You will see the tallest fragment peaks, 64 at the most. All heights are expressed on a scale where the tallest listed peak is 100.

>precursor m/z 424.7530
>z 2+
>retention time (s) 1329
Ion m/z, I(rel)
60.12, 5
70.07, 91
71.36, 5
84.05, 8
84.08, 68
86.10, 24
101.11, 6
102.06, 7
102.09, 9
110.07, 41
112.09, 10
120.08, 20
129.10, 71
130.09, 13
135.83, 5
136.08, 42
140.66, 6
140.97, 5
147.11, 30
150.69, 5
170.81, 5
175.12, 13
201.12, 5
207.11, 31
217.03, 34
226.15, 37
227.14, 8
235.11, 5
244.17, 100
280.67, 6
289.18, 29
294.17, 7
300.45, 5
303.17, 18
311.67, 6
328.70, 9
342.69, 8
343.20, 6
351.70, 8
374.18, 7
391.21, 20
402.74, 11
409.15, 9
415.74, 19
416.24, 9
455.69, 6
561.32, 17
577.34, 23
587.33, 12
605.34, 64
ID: AYRLTPK 75%
Observed mass: 847.491 Da
Peak identities:
| m/z | ion |
|---|---|
| 147.11 | y1 +K |
| 244.17 | y2 +P |
| 235.11 | b2 +AY |
| 391.21 | b3 +R |
| 605.34 | b5 +LT |
| 303.17 | b5^2+ |
| 351.70 | b6^2+ +P |
| 129.10 | y1-18 |
| 130.09 | y1-17 |
| 226.15 | y2-18 |
| 227.14 | y2-17 |
| 374.18 | b3-17 |
| 587.33 | b5-18 |
| 294.17 | b5-18^2+ |
| 342.69 | b6-18^2+ |
| 207.11 | a2 |
| 577.34 | a5 |
| 416.24 | precursor-17^2+ |
| 70.07 | imm. P |
| 84.08 | imm. K-17 |
| 86.10 | imm. L/I |
| 101.11 | imm. K |
| 112.09 | imm. R-17 |
| 136.08 | imm. Y |

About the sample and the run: The biological source of the sample is Mus musculus. Sample details: strain: NRAS-mutated mouse melanoma cells; material: cultured melanoma cells; medium: HAM F-12 with 10% fetal bovine serum; extract: anti-ARAF immunoprecipitation, on-bead tryptic digest. For digestion, trypsin was used. Precursors were fragmented using HCD; instrument: Q Exactive HF-X.